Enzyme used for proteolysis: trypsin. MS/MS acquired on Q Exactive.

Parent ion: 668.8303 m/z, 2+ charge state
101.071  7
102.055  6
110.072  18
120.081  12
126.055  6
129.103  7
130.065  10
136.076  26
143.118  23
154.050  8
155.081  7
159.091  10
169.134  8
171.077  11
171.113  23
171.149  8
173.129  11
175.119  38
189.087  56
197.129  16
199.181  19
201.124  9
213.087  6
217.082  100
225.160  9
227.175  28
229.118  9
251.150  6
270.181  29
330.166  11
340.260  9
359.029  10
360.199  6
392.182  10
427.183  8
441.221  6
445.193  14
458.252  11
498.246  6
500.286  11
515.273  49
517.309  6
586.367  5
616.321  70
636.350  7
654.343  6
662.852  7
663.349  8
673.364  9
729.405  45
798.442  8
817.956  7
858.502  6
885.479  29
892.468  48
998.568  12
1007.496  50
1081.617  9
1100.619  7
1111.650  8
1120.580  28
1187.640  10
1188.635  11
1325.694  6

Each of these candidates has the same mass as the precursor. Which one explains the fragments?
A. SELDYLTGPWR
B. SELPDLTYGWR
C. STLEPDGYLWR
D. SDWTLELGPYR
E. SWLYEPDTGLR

Final answer: A, SELDYLTGPWR. Matched b and y ions stand at 11 for A, 5 for B, 2 for C, 1 for D and 1 for E.

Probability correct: 0.99
Marked peaks: 102.055 immonium E, 136.076 immonium Y, 155.081 GP internal, 159.091 immonium W, 175.119 y1, 189.087 a2, 201.124 LD-CO internal, 217.082 b2, 229.118 LD internal, 330.166 b3, 392.182 LDY internal, 427.183 b4-H2O, 441.221 y3-NH3, 445.193 b4, 458.252 y3, 498.246 y4-NH3, 515.273 y4, 616.321 y5, 729.405 y6, 892.468 y7, 1007.496 y8, 1120.580 y9